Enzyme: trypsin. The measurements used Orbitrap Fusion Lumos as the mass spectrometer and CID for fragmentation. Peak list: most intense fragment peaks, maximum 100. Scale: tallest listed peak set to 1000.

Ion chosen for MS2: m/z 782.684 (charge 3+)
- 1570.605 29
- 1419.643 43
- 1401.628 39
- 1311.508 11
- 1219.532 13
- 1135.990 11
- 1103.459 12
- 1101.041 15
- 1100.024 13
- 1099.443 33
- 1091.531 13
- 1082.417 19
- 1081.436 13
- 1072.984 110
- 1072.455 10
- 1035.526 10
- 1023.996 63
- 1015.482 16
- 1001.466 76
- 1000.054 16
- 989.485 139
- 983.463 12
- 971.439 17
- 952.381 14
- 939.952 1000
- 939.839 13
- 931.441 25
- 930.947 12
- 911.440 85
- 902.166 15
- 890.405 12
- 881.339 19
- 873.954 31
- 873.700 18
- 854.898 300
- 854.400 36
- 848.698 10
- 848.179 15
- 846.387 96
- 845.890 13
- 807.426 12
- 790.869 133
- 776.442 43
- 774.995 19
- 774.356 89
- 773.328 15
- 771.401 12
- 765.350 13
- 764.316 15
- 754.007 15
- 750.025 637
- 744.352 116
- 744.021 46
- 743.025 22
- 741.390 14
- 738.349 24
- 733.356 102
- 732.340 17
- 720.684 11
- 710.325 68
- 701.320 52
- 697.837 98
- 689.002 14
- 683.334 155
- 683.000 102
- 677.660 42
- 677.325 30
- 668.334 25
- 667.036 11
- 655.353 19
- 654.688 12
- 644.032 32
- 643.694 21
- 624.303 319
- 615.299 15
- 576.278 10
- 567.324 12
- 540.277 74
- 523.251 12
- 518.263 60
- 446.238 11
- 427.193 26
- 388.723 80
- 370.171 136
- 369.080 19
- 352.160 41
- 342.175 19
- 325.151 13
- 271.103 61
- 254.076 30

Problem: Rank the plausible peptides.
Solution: SNS(ph)VGIQDAFPDGSDPTFQKR, very likely, 90%; S(ph)NSVGIQDAFPDGSDPTFQKR, long shot, 5%
The peaks do not settle the modification site.

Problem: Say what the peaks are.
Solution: 776.442 y6, 388.723 y6 2+, 446.238 y7 2+, 1035.526 y9, 518.263 y9 2+, 624.303 y11 2+, 697.837 y12 2+, 733.356 y13 2+, 790.869 y14 2+, 854.898 y15 2+, 911.440 y16 2+, 939.952 y17 2+, 989.485 y18 2+, 1072.984 y19 2+, 369.080 b3, 881.339 b8, 952.381 b9, 1099.443 b10, 1570.605 b15, 615.299 y11-H2O 2+, 845.890 y15-H2O 2+, 846.387 y15-NH3 2+, 930.947 y17-H2O 2+, 931.441 y17-NH3 2+, 1023.996 y19-H3PO4 2+, 271.103 b3-H3PO4, 370.171 b4-H3PO4, 427.193 b5-H3PO4, 540.277 b6-H3PO4, 668.334 b7-H3PO4, 854.400 b9-H3PO4, 1001.466 b10-H3PO4, 1081.436 b10-H2O, 1082.417 b10-NH3, 750.025 precursor-H3PO4 3+

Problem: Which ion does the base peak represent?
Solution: Ion: y17 2+. m/z: 939.952. Corresponds to the last 17 residues (GIQDAFPDGSDPTFQKR), charge 2+.

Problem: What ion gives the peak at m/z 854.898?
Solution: The ion observed at m/z 854.898 is y15 2+. It represents the last 15 residues (QDAFPDGSDPTFQKR), charge 2+.

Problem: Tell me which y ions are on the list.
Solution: y6, y7, y9, y11, y12, y13, y14, y15, y16, y17, y18 and y19.